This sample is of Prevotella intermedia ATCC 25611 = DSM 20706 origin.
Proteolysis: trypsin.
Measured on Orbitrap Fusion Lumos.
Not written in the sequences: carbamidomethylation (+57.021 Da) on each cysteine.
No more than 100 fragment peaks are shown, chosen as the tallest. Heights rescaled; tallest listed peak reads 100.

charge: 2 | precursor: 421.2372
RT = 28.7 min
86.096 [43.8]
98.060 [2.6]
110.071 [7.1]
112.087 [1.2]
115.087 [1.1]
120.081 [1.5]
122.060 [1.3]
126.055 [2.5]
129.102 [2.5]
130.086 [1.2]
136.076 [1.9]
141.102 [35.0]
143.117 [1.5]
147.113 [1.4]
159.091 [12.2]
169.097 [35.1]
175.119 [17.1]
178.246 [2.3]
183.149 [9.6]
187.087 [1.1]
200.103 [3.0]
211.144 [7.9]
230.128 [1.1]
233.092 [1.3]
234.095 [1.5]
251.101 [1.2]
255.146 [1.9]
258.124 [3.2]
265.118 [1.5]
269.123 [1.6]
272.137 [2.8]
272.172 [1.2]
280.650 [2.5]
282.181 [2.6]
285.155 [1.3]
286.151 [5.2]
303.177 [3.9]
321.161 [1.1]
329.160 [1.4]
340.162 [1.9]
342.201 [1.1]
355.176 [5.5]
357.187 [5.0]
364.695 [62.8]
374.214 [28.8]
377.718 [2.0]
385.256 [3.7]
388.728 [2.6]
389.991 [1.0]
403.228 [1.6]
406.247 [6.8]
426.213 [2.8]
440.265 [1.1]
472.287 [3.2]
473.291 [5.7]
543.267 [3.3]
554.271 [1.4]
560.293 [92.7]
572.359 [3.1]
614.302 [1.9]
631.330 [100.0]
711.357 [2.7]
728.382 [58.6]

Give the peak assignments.
86.096 Imm-L/I
112.087 Imm-R-NH3
141.102 internal PA-CO
159.091 Imm-W
169.097 internal PA
175.119 y1
183.149 a2
200.103 internal AQ
211.144 b2
230.128 internal AW-CO
258.124 internal AW
272.137 y4-NH3^2
280.650 y4^2
282.181 b3
286.151 y2-NH3
303.177 y2
329.160 internal AWA
355.176 internal PAW
357.187 y3-NH3
364.695 y6^2
374.214 y3
426.213 internal PAWA
543.267 y4-NH3
554.271 internal PAWAQ
560.293 y4
614.302 y5-NH3
631.330 y5
711.357 y6-NH3
728.382 y6

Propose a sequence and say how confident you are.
{"IPAWAQR": "99%"}

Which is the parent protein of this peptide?
1,4-alpha-glucan branching enzyme (PIOMA14_I_0361, A0A0S3UH66), residues 147 to 153; number of other genes with the same peptide: 13.

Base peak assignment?
The signal at m/z 631.330 is annotated y5: the last 5 residues (AWAQR), charge 1+.

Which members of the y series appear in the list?
y1, y2, y3, y4, y5 and y6.

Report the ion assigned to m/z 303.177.
m/z 303.177, ion y2, the last 2 residues (QR), charge 1+.